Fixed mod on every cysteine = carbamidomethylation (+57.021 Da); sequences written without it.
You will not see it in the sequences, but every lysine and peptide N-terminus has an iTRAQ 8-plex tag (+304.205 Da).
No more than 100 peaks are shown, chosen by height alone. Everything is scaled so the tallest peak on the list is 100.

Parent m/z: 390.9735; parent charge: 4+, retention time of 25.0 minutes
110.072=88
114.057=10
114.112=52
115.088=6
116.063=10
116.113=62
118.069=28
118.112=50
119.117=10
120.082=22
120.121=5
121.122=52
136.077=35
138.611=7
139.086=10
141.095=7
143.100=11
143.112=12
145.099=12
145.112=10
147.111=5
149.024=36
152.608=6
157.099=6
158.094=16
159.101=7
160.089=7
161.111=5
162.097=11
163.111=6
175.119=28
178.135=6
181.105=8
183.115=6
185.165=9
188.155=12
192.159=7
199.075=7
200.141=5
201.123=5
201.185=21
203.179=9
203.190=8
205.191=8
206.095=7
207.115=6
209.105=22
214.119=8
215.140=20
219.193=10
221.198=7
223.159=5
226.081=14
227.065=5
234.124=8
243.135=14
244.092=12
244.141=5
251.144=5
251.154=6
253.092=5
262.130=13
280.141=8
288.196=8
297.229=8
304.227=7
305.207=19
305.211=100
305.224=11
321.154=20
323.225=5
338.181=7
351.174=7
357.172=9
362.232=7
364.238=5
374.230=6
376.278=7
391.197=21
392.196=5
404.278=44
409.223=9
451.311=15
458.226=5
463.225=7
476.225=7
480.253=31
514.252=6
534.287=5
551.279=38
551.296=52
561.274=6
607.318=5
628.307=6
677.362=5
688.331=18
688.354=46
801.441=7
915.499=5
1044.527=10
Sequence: VIENLHAAAYR
Confidence in the match: secure
Other candidates: n/a
Modified residues: only the fixed ones
Molecular formula: C63[13C]7H113N20[15N]O19
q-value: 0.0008
Source protein: Ubiquinol-cytochrome c reductase core protein 2 (UQCRC2, A0ABI7YQ76)
Species: Felis catus
Neutral mass: 1559.865 Da
Order not shown by the fragments: none
What each peak is:
305.211  cleaved tag
110.072  Imm-H
116.113  tag reporter
121.122  tag reporter
114.112  tag reporter
551.296  y5+
118.112  tag reporter
688.354  y6+
404.278  b1+
136.077  Imm-Y
480.253  y4+
175.119  y1+
321.154  y2-NH3+
158.094  y1-NH3+
119.117  tag reporter
1044.527  y9+
409.223  y3+
280.141  internal HAA
214.119  internal AAA
801.441  y7+
338.181  y2+
463.225  y4-NH3+
514.252  y9-NH3++
120.121  tag reporter
915.499  y8+

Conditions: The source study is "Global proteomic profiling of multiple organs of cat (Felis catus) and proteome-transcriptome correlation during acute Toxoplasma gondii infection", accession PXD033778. The sample was prepared from Felis catus. Digested with trypsin. Instrument = TripleTOF 5600.